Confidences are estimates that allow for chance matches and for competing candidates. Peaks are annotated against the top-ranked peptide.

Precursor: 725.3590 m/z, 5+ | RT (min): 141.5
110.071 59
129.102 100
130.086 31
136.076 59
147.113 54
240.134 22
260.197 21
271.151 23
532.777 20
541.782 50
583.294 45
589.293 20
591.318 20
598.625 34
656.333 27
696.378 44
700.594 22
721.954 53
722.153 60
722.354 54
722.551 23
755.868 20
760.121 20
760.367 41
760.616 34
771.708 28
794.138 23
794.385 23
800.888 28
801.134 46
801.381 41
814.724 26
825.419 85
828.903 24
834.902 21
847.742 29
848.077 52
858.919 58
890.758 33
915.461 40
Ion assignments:
147.113,y1 +K
260.197,y2 +I
858.919,y14(2+)
915.461,y15(2+) +L
656.333,y16(3+) +H
771.708,y20(3+)
814.724,y21(3+) +E
847.742,y22(3+) +V
890.758,y23(3+) +E
271.151,b2 +NR
583.294,b6
696.378,b7 +L
825.419,b8 +E
541.782,b10(2+) +KE
591.318,b11(2+) +V
828.903,b16(2+)
598.625,b17(3+) +H
129.102,y1-H2O
130.086,y1-NH3
532.777,b10-H2O(2+)
755.868,b14-H2O(2+)
721.954,precursor-NH3(5+)
110.071,immonium H
136.076,immonium Y
722.153,precursor-NH3(5+) iso1
722.354,precursor-NH3(5+) iso2
722.551,precursor-NH3(5+) iso3
848.077,y22(3+) iso1
Sequence: NRPGSALEKEVESMGAHLNAYSTREHTAYYIK
Estimated confidence: fairly high, 90%
Elemental formula: C157H244N46O51S; Calculated mass: 3621.7634 Da; Precursor mass error: -1.3 ppm; Backbone bonds with an ion: 13 of 31; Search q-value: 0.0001; Protein match: Cytochrome b-c1 complex subunit 1, mitochondrial (UQCRC1, P31930); Location: 103-134; Protein's organism: Homo sapiens

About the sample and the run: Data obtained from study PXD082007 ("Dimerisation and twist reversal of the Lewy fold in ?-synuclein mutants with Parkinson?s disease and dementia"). Sample source (organism): Homo sapiens. The sample: material: brain; extract: sarkosyl-insoluble fraction; method: label-free LC-MS/MS, Q Exactive Plus. Proteins were cut into peptides with trypsin. Fragmentation mode: HCD.